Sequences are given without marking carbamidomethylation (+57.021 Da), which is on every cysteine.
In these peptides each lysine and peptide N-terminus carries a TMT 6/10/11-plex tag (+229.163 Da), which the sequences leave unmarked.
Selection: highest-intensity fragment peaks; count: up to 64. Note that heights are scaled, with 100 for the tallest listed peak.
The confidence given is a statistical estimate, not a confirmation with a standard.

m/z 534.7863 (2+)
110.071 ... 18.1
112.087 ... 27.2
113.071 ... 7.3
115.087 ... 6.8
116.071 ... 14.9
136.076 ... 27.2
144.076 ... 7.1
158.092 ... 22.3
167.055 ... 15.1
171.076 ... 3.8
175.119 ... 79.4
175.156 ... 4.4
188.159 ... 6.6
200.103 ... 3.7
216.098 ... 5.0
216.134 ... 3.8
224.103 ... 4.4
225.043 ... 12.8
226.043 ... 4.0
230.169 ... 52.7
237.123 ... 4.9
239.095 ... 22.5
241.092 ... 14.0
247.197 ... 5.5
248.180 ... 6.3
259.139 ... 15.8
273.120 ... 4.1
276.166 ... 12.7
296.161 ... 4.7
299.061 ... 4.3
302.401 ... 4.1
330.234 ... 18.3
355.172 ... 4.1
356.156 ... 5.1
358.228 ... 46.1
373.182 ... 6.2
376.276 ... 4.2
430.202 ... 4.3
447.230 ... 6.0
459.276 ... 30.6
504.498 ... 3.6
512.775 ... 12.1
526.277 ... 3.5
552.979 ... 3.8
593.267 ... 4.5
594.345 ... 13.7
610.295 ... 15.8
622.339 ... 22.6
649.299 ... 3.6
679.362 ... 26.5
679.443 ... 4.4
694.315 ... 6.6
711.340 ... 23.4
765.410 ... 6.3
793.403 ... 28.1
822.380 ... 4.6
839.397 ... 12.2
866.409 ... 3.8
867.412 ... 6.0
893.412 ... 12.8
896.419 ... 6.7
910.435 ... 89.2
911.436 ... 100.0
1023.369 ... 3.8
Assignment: QTYGNTR
Probability: 0.99
Modifications: only the fixed ones; Share of listed intensity explained: 52%; Cleavages seen: 6 of 6; Protein match: Histone acetyltransferase KAT7 (KAT7, O95251); Protein's organism: Homo sapiens; Observed mass: 1067.558 Da
Ion assignments:
  175.12 y1
  230.17 cleaved tag
  358.23 b1
  459.28 b2
  793.40 b5
  112.09 immonium R-NH3
  136.08 immonium Y
  679.36 b4
  711.34 y6
  622.34 b3
  158.09 y1-NH3
  330.23 a1
  259.14 y2-NH3
  610.30 y5
  594.35 a3
  276.17 y2
  694.32 y6-NH3
  765.41 a5
  373.18 y3-NH3
  447.23 y4
  216.10 internal NT
  593.27 y5-NH3
  430.20 y4-NH3
  273.12 internal GNT

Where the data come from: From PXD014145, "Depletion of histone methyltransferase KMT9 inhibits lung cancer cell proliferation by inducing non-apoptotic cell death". The sample is from Homo sapiens. The study asks what the histone methyltransferase KMT9 does in lung cancer cells. A549 lung adenocarcinoma cells were transfected with control siRNA or siRNA against KMT9alpha (4 replicates each), and proteomes were compared by TMT multiplexing alongside RNA-Seq and functional assays. The sample: strain: A549; material: cells; time: 3 days after transfection; medium: DMEM with 10% fetal calf serum; mixed conditions: siControl and siKMT9alpha knock-down, 4 replicates each. Enzyme used for proteolysis: trypsin. Spectra were acquired by HCD fragmentation; the instrument was Q Exactive.